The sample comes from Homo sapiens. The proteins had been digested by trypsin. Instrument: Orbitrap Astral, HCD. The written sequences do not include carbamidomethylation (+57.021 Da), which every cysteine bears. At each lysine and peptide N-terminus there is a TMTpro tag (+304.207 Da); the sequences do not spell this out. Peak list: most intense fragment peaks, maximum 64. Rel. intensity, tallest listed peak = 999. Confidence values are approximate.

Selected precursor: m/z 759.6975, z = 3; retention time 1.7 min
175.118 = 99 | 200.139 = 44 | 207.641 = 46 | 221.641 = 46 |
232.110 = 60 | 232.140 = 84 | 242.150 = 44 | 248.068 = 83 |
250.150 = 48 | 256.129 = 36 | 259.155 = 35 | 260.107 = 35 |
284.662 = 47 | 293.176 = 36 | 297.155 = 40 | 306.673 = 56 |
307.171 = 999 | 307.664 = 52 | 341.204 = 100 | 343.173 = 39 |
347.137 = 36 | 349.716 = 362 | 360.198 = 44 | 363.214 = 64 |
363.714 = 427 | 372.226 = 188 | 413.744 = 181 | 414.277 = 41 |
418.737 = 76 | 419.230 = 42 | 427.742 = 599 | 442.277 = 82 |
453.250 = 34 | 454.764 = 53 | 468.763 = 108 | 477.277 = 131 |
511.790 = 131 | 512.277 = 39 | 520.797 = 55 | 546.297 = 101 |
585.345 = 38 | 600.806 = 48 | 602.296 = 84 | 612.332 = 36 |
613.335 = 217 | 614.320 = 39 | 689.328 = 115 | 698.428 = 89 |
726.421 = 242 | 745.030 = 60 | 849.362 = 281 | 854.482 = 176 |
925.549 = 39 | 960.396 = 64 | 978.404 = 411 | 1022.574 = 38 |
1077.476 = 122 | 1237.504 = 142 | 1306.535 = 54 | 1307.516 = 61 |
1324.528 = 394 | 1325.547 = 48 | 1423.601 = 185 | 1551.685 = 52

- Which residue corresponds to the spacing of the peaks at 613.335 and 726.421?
  Spacing 113.086 -> leucine or isoleucine (L/I), residue mass 113.084.

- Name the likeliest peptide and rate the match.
  HGNIQVSCVECSNQQGR
Confidence: near certain

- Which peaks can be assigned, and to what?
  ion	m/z
b3++	307.171
b5++	427.742
b4++	363.714
y8	978.404
y11	1324.528
y7	849.362
b4	726.421
b3	613.335
y12	1423.601
b5	854.482
y10	1237.504
b7-H2O++	511.790
b6++	477.277
y9	1077.476
y6	689.328
b6-NH3++	468.763
y1	175.118
a4	698.428
y5	602.296
y2	232.140
int. SC	248.068
b1	442.277
b5-H2O++	418.737
y8-H2O	960.396
y11-NH3	1307.516
int. CV-CO	232.110
b7++	520.797
y11-H2O	1306.535
b2++	250.150
b8++	600.806
b1++	221.641
y3	360.198
int. IQ	242.150
b5-NH3++	419.230
a1	414.277
y3-NH3	343.173
b7-NH3++	512.277
a3	585.345
b7-H2O	1022.574
int. VSC	347.137
int. CV	260.107

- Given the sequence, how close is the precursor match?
  A theoretical m/z of 759.6976 puts the error at -0.2 ppm.

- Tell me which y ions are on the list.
  y1, y2, y3, y5, y6, y7, y8, y9, y10, y11 and y12.